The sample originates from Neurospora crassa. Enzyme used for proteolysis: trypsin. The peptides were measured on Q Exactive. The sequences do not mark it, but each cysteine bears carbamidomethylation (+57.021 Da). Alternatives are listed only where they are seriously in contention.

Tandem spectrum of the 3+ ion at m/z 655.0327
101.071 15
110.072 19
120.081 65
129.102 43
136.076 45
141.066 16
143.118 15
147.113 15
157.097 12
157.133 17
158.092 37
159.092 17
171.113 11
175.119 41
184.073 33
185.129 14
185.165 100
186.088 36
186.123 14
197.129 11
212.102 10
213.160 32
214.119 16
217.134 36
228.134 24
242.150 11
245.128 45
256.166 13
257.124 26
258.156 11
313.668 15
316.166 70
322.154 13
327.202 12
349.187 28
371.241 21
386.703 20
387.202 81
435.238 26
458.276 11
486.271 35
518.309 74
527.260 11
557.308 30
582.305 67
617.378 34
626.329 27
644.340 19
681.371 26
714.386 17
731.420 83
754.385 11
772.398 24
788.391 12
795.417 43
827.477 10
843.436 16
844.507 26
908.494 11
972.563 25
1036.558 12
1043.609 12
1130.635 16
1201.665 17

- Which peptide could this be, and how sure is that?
  LVPFAAVASAGALNVFLM(+15.99)R
Confidence in the match: 99%
Competing matches: none found

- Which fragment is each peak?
  120.081 [Imm-F], 158.092 [y1-NH3], 175.119 [y1], 185.165 [a2], 213.160 [b2], 242.150 [AAV internal], 258.156 [y2-CH4SO], 316.166 [PFA internal], 322.154 [y2], 327.202 [LNV internal], 371.241 [y3-CH4SO], 387.202 [PFAA internal], 435.238 [y3], 486.271 [PFAAV internal], 518.309 [y4-CH4SO], 557.308 [PFAAVA internal], 582.305 [y4], 617.378 [y5-CH4SO], 681.371 [y5], 731.420 [y6-CH4SO], 795.417 [y6], 844.507 [y7-CH4SO], 908.494 [y7], 972.563 [y9-CH4SO], 1036.558 [y9], 1130.635 [y11-CH4SO], 1201.665 [y12-CH4SO]

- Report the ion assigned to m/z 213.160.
  m/z 213.160: b2, the first 2 residues (LV), charge 1+.

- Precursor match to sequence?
  Theory gives m/z 655.0326; the error is then +0.1 ppm.

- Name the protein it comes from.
  Sidoreflexin (NCU00227, Q7RZY4), residues 184 to 202.